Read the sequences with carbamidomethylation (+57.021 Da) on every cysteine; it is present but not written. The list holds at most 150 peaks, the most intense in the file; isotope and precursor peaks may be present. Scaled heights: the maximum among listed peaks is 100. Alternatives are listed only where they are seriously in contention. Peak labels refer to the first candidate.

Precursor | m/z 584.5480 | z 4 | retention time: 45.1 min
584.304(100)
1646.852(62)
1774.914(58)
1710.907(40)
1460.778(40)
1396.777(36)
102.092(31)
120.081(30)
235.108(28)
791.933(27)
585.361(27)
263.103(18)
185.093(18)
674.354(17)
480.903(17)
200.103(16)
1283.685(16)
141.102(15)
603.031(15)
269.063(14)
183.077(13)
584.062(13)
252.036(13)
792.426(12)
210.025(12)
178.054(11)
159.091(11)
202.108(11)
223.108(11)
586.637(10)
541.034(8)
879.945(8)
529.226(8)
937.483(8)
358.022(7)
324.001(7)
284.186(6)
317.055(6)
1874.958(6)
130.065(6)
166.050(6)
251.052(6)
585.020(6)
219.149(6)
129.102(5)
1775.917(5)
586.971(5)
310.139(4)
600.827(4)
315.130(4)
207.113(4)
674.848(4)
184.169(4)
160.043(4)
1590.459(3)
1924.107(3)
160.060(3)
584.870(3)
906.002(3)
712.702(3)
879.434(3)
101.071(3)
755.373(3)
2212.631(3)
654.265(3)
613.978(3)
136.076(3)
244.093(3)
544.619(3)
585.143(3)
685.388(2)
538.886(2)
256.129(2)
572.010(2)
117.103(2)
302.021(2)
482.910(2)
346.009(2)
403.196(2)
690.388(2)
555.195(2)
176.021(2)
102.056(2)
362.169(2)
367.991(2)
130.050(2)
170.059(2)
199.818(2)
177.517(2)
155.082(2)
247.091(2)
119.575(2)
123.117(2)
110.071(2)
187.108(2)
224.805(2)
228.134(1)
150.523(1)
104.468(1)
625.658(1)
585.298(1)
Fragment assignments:
- 101.07: immonium Q
- 120.08: immonium F
- 159.09: immonium W
- 183.08: b2-NH3
- 200.10: b2
- 315.13: b3
- 362.17: int DFV
- 600.83: y10^2
- 674.35: y11^2
- 712.70: y17^3
- 755.37: y18^3
- 879.43: y14-NH3^2
- 937.48: y15^2
- 1396.78: y12-CH4SO
- 1460.78: y12
- 1646.85: y13
- 1710.91: y14-CH4SO
- 1774.91: y14
- 1775.92: y14 13C
Interpretation: AQDFVQWLM(ox)NTKRNRNNIA 99%
Modifications: oxidation on M9 | Molecular formula: C100H159N33O30S | Calculated monoisotopic mass: 2334.1651 Da | Precursor error: -1.0 ppm | Explained intensity: 36% | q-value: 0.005 | Taxon: Mus musculus | Measured neutral mass: 2334.163 Da | Residues whose order the peaks leave open: N10-A19

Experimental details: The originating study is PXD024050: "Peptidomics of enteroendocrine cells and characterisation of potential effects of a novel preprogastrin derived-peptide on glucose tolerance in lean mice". Sample: Mus musculus. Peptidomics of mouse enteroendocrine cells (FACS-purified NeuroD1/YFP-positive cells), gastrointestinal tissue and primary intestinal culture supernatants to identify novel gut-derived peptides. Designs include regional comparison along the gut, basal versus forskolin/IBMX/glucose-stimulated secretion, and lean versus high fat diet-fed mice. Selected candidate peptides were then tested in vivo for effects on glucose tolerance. Note that the peptides were measured with no protease digestion. MS instrument: Q Exactive.